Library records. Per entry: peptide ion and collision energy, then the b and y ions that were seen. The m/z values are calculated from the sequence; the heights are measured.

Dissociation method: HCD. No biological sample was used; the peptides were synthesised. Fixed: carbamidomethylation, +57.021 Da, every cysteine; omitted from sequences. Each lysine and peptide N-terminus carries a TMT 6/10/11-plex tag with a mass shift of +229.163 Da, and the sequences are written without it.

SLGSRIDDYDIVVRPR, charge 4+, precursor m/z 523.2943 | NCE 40
175.119|170 [y1]
264.174|40 [y4^2+]
272.172|180 [y2]
313.708|60 [y5^2+]
317.202|90 [b1]
365.724|90 [b5^2+]
370.250|679 [y6^2+]
427.764|40 [y7^2+]
428.273|50 [y3]
430.286|90 [b2]
479.780|200 [b7^2+]
487.308|120 [b3]
509.296|220 [y8^2+]
527.341|120 [y4]
537.293|599 [b8^2+]
554.297|10 [y14^3+]
566.809|120 [y9^2+]
574.340|70 [b4]
591.992|20 [y15^3+]
618.825|100 [b9^2+]
624.323|120 [y10^2+]
626.410|90 [y5]
639.353|20 [b15^3+]
676.338|999 [b10^2+]
680.865|70 [y11^2+]
732.880|70 [b11^2+]
739.494|20 [y6]
782.414|30 [b12^2+]
802.431|20 [y13^2+]
831.949|10 [b13^2+]
854.521|20 [y7]
1351.669|20 [b10]

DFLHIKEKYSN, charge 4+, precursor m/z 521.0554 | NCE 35
133.061|50 [y1]
220.093|50 [y2]
345.197|682 [b1]
371.708|533 [b4^2+]
404.922|166 [b6^3+]
428.250|50 [b5^2+]
447.936|150 [b7^3+]
492.266|366 [b2]
492.957|100 [y8^3+]
567.022|133 [b8^3+]
579.675|33 [y10^3+]
605.350|999 [b3]
606.879|33 [b6^2+]
613.861|566 [y6^2+]
621.376|50 [b9^3+]
650.387|33 [b10^3+]
670.403|549 [y7^2+]
671.400|117 [b7^2+]
738.932|117 [y8^2+]
740.414|50 [y4]
742.409|117 [b4]
869.457|67 [y5]

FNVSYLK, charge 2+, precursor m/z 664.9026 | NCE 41
376.276|689 [y1]
377.239|529 [b1]
489.360|430 [y2]
491.282|999 [b2]
590.350|390 [b3]
652.423|260 [y3]
677.382|509 [b4]
739.455|440 [y4]
838.524|110 [y5]
840.445|250 [b5]
952.567|140 [y6]
953.529|150 [b6]

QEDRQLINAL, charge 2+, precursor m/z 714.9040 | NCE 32
132.102|30 [y1]
203.139|100 [y2]
317.182|110 [y3]
358.229|200 [b1]
430.266|10 [y4]
443.733|130 [b5^2+]
487.271|220 [b2]
500.275|270 [b6^2+]
556.817|370 [b7^2+]
602.298|470 [b3]
613.838|999 [b8^2+]
649.357|709 [b9^2+]
671.409|20 [y6]
758.399|60 [b4]
827.510|330 [y7]
886.458|10 [b5]
942.537|90 [y8]
999.542|40 [b6]
1071.579|70 [y9]
1112.626|80 [b7]
1226.669|20 [b8]

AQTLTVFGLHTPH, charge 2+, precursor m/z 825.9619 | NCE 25
156.077|549 [y1]
253.130|739 [y2]
301.207|40 [b1]
354.177|150 [y3]
429.266|30 [b2]
491.236|70 [y4]
643.398|50 [b4]
649.377|330 [b10^2+]
699.901|999 [b11^2+]
744.445|50 [b5]
748.427|120 [b12^2+]
843.514|100 [b6]
990.582|60 [b7]
1047.604|90 [b8]
1160.688|190 [b9]
1297.747|150 [b10]
1398.794|270 [b11]

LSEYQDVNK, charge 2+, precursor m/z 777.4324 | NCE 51
343.254|999 [b1]
376.276|300 [y1]
430.286|799 [b2]
490.319|180 [y2]
559.329|689 [b3]
589.387|80 [y3]
722.392|90 [b4]
850.451|50 [b5]
965.478|100 [b6]

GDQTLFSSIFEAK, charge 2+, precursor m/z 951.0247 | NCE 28
287.192|91 [b1]
376.276|605 [y1]
402.219|999 [b2]
447.313|787 [y2]
530.277|303 [b3]
576.355|333 [y3]
631.325|394 [b4]
723.424|605 [y4]
744.409|696 [b5]
836.508|212 [y5]
891.477|545 [b6]
923.540|333 [y6]
978.509|303 [b7]
1010.572|666 [y7]
1065.541|303 [b8]
1157.640|666 [y8]
1178.625|333 [b9]
1270.724|303 [y9]
1325.694|272 [b10]
1371.772|182 [y10]
1454.736|454 [b11]
1499.831|394 [y11]
1525.774|212 [b12]
1614.858|61 [y12]

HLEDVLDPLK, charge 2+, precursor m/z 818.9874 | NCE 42
367.229|679 [b1]
376.276|639 [y1]
412.229|10 [b5^2+]
480.313|190 [b2]
489.360|130 [y2]
586.413|999 [y3]
609.356|150 [b3]
701.440|40 [y4]
724.383|629 [b4]
814.524|20 [y5]
823.451|130 [b5]
913.592|10 [y6]
936.535|40 [b6]
1028.619|10 [y7]
1051.562|150 [b7]